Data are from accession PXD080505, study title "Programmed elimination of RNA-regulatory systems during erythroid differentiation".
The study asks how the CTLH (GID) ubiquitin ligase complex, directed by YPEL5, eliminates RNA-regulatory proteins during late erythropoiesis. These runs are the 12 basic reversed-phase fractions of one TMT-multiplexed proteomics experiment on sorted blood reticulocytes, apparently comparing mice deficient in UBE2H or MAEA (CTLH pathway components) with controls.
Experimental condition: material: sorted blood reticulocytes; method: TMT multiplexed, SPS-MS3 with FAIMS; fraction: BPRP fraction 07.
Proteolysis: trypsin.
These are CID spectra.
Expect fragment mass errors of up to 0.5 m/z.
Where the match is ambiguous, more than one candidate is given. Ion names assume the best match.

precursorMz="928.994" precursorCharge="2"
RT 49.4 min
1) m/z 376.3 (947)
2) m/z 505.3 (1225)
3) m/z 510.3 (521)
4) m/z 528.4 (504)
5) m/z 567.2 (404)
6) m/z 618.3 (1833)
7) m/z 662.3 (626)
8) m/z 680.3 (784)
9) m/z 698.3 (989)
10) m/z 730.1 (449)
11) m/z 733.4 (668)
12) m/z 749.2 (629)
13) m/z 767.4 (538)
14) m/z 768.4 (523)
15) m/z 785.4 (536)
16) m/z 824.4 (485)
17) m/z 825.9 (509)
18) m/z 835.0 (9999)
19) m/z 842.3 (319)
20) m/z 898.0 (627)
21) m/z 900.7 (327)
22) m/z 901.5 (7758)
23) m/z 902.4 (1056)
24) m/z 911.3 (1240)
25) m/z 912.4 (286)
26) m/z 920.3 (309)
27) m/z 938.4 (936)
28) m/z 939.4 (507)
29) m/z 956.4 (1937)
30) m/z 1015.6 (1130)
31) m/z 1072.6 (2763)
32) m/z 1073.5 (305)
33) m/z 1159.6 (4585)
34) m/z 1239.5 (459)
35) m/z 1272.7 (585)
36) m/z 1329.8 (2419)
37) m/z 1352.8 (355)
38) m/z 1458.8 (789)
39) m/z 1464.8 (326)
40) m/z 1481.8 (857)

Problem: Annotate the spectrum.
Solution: 376.3 (y(1) +K[TMT6plex]), 505.3 (y(2) +E), 618.3 (y(3) +L), 733.4 (y(4) +D), 901.5 (y(6) +PA), 1015.6 (y(7) +N), 1072.6 (y(8) +G), 1159.6 (y(9) +S), 1272.7 (y(10) +L), 1329.8 (y(11) +G), 1458.8 (y(12) +E), 730.1 (y(12)(2+)), 835.0 (y(14)(2+) +PI), 698.3 (b(7)), 785.4 (b(8) +S), 842.3 (b(9) +G), 956.4 (b(10) +N), 1239.5 (b(13) +PAD), 1352.8 (b(14) +L), 1481.8 (b(15) +E), 825.9 (y(14)-H2O(2+)), 510.3 (b(5)-H2O), 567.2 (b(6)-H2O), 680.3 (b(7)-H2O), 767.4 (b(8)-H2O), 824.4 (b(9)-H2O), 938.4 (b(10)-H2O), 1464.8 (b(15)-NH3), 902.4 (y(6) 13C), 1073.5 (y(8) 13C)

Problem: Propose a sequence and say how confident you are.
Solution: {"TSPIEGLSGNPADLEK[TMT6plex]": "99%"}

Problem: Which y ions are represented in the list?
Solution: y1, y2, y3, y4, y6, y7, y8, y9, y10, y11, y12 and y14.

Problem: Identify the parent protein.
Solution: Plasma membrane calcium-transporting ATPase 4 (Atp2b4, Q6Q477, Mus musculus), residues 60 to 75.

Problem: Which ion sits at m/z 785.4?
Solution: The peak at m/z 785.4 comes from b(8), that is, the first 8 residues (TSPIEGLS), charge 1+.

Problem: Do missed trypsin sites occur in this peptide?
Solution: There are none.